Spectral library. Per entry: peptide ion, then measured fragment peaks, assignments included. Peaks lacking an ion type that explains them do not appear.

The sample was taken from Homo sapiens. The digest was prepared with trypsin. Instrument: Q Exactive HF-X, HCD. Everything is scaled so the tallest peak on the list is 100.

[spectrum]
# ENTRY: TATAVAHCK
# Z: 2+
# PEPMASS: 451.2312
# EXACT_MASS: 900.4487
#m/z;Relative intensity;ion
72.081;9;Imm-V
74.061;28;a1
84.081;36;Imm-K-NH3
101.108;5;Imm-K
110.071;20;Imm-H
129.102;59;y1-H2O
130.086;13;y1-NH3
145.097;100;a2
147.113;34;y1
155.081;4;b2-H2O
173.092;65;b2
209.101;5;int(AH)
250.117;12;y2
256.129;5;b3-H2O
274.137;7;b3
327.164;6;b4-H2O
356.181;6;y7-H2O^2
365.187;8;y7^2
387.181;14;y3
442.224;10;p-H2O^2
458.215;10;y4
557.286;21;y5
628.321;19;y6
729.369;24;y7
800.397;4;y8
ID confidence: 99%

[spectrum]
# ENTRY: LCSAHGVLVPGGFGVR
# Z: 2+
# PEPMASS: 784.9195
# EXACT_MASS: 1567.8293
#m/z;Relative intensity;ion
110.072;55;Imm-H
120.081;25;Imm-F
129.113;8;Imm-R
175.119;51;y1
270.182;9;int(GVL)
294.155;9;int(HGV)
304.133;7;b3
569.251;24;b6
597.841;33;y12^2
640.325;10;a7
668.316;36;b7
676.876;7;y14^2
689.373;100;y7
775.918;13;p-H2O^2
776.404;47;p-NH3^2
781.400;23;b8
788.445;23;y8
880.469;18;b9
901.523;57;y9
1000.594;17;y10
1057.623;72;y11
1194.661;13;y12
ID confidence: 99%